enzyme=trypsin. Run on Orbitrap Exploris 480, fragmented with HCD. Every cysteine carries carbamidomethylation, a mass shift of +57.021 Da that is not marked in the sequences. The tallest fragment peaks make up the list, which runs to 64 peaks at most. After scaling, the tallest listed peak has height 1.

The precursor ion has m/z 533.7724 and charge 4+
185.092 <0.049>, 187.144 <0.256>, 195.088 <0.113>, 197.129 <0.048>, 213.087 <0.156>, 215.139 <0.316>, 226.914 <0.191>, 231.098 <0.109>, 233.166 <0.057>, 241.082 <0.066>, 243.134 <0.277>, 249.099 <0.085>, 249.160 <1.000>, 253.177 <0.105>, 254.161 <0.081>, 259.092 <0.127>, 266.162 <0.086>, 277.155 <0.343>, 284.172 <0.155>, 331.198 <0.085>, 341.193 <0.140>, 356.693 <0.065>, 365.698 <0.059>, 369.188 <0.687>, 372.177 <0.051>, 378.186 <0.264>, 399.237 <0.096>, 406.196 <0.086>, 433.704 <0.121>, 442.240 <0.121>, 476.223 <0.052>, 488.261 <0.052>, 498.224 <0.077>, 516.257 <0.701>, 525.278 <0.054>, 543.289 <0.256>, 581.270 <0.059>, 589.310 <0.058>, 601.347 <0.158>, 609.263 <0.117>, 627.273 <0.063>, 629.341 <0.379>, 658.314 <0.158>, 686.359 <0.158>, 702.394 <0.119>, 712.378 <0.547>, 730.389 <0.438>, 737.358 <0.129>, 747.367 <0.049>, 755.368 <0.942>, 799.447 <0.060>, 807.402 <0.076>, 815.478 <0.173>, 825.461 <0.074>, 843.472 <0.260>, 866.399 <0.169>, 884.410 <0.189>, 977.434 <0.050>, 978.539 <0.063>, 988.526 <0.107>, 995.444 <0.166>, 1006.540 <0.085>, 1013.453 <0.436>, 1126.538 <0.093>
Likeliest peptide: RPDFLTLYIEEPDTTGHK
Probability: 99%
Alternatives: none in contention
Formula: C96H146N24O31 | Precursor mass error: +0.9 ppm | Share of listed intensity explained: 90% | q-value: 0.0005 | Neutral mass: 2131.060 Da | Stretches of unproven order: R1-P2, H17-K18
Assigned peaks: 185.092 internal PD-CO, 187.144 internal LT-CO, 195.088 internal GH, 197.129 internal LT-H2O, 213.087 internal PD, 215.139 internal LT, 231.098 internal EE-CO, 241.082 internal EE-H2O, 243.134 internal IE, 249.160 internal LY-CO, 254.161 b2, 259.092 internal EE, 266.162 y2-H2O, 277.155 internal LY, 284.172 y2, 341.193 y3, 356.693 b6-H2O^2, 365.698 b6^2, 369.188 b3, 372.177 internal IEE, 378.186 y7^2, 406.196 internal YIE, 433.704 y8-H2O^2, 442.240 y4, 488.261 a4, 498.224 y9-H2O^2, 516.257 b4, 525.278 y5-H2O, 543.289 y5, 601.347 a5, 609.263 internal PDTTGH, 629.341 b5, 658.314 y6, 702.394 a6, 712.378 b6-H2O, 730.389 b6, 737.358 y7-H2O, 755.368 y7, 815.478 a7, 825.461 b7-H2O, 843.472 b7, 866.399 y8-H2O, 884.410 y8, 978.539 a8, 988.526 b8-H2O, 995.444 y9-H2O, 1006.540 b8, 1013.453 y9, 1126.538 y10